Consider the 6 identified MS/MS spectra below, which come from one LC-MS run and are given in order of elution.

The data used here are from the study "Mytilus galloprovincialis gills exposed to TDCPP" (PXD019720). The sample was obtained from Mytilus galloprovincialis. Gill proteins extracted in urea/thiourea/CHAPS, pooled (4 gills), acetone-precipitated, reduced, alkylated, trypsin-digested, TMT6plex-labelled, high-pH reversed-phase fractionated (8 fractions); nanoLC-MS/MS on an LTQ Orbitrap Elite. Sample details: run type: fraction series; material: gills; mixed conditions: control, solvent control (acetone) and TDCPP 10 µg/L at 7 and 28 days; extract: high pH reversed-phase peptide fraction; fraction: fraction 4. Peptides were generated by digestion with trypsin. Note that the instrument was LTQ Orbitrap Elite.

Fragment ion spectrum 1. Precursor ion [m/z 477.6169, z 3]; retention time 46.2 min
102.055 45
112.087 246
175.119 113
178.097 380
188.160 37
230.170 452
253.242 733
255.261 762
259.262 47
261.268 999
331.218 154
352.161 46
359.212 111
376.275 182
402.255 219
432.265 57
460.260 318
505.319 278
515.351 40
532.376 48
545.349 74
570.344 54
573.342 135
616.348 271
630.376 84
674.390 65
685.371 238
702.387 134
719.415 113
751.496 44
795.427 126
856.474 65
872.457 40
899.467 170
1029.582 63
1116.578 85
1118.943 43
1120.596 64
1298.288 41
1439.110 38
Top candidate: (+229.16)-TAPADVDK(+229.16)R (confidence 0.99)
Cleavages seen: 6 of 8 | Stretches of unproven order: P3-A4, V6-D7
Assigned peaks: immonium R-NH3 at 112.09 | y(1) at 175.12 | whole tag at 230.17 | b(1) at 331.22 | b(2) at 402.26 | y(2)-NH3 at 515.35 | y(2) at 532.38 | b(4) at 570.34 | y(3)-NH3 at 630.38 | b(5) at 685.37 | b(7) at 899.47 | y(7) at 1029.58

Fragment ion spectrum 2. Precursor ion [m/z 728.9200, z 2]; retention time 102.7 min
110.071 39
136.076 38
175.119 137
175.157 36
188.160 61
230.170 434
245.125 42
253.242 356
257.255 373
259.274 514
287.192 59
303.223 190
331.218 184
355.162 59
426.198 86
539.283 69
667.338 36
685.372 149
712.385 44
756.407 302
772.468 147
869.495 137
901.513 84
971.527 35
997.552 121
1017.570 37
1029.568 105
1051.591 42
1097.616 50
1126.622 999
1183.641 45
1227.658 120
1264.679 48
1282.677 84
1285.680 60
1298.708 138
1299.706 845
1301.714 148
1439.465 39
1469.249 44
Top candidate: (+229.16)-TPQEAIQVVSR (confidence 0.99)
Cleavages seen: 8 of 10 | Stretches of unproven order: V8-S10
Assigned peaks: y(1) at 175.12 | whole tag at 230.17 | y(2)-NH3 at 245.13 | a(1) at 303.22 | b(1) at 331.22 | PQE internal at 355.16 | PQEA internal at 426.20 | PQEAI internal at 539.28 | PQEAIQ internal at 667.34 | b(4) at 685.37 | b(5) at 756.41 | y(7) at 772.47 | b(6) at 869.50 | y(8) at 901.51 | b(7) at 997.55 | y(9) at 1029.57 | y(10) at 1126.62

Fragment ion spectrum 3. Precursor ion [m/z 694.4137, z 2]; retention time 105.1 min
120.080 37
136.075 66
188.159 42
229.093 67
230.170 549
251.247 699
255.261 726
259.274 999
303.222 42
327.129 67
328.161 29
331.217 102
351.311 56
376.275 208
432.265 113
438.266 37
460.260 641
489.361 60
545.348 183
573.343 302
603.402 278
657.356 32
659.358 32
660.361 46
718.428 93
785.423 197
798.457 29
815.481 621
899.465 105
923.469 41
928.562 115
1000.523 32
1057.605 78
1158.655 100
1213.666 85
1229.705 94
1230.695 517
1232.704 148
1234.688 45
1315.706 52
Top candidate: (+229.16)-TELPDNLK(+229.16) (confidence 0.99)
Cleavages seen: 7 of 7 | Stretches of unproven order: none
Assigned peaks: whole tag at 230.17 | a(1) at 303.22 | PDN internal at 327.13 | b(1) at 331.22 | y(1) at 376.28 | a(2) at 432.27 | b(2) at 460.26 | y(2) at 489.36 | a(3) at 545.35 | b(3) at 573.34 | y(3) at 603.40 | y(4) at 718.43 | b(5) at 785.42 | y(5)-NH3 at 798.46 | y(5) at 815.48 | b(6) at 899.47 | y(6) at 928.56 | y(7) at 1057.61

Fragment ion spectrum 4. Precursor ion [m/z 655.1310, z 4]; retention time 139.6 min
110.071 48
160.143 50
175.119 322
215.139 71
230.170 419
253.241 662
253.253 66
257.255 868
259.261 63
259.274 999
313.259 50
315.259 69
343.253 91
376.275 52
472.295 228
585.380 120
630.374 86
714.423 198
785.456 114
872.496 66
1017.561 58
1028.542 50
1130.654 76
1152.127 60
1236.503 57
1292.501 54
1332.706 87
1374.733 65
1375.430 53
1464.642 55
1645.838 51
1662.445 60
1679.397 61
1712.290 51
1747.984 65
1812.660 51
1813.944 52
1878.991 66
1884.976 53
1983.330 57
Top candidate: (+229.16)-IEIEATK(+229.16)EDLQEIK(+229.16)DR (confidence 0.99)
Cleavages seen: 8 of 15 | Stretches of unproven order: T6-K7, E8-D9, L10-D15
Assigned peaks: y(1) at 175.12 | whole tag at 230.17 | a(1) at 315.26 | b(1) at 343.25 | b(2) at 472.30 | b(3) at 585.38 | y(3)-NH3 at 630.37 | b(4) at 714.42 | b(5) at 785.46 | y(5)-NH3 at 872.50 | y(7) at 1130.65 | y(9) at 1374.73

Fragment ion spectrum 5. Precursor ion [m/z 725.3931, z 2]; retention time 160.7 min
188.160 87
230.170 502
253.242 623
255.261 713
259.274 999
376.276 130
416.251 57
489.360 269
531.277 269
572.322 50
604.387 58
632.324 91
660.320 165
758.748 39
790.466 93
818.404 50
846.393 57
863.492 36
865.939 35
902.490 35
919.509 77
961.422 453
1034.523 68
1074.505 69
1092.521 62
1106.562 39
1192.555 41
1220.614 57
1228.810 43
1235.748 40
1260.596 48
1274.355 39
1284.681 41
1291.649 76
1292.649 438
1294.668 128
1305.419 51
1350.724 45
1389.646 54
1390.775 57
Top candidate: (+229.16)-WDEWDLK(+229.16) (confidence 0.99)
Cleavages seen: 6 of 6 | Stretches of unproven order: none
Assigned peaks: whole tag at 230.17 | y(1) at 376.28 | b(1) at 416.25 | y(2) at 489.36 | b(2) at 531.28 | y(3) at 604.39 | a(3) at 632.32 | b(3) at 660.32 | y(4) at 790.47 | a(4) at 818.40 | b(4) at 846.39 | y(5)-NH3 at 902.49 | y(5) at 919.51 | b(5) at 961.42 | b(6) at 1074.51

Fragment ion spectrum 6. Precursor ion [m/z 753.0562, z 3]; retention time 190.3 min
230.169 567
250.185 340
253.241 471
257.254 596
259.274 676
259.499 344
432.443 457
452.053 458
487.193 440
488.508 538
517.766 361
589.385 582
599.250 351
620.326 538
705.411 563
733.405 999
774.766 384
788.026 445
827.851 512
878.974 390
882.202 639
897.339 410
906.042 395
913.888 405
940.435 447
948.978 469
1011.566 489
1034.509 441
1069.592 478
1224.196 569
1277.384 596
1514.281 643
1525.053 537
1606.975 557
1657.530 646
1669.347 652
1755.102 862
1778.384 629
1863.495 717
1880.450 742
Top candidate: (+229.16)-EFNLWDNELDYVNK(+229.16) (confidence 0.90)
Cleavages seen: 4 of 13 | Stretches of unproven order: E1-N3, W5-D6, N7-Y11, V12-K14
Assigned peaks: whole tag at 230.17 | y(3) at 589.39 | b(3) at 620.33 | a(4) at 705.41 | b(4) at 733.41 | b(6) at 1034.51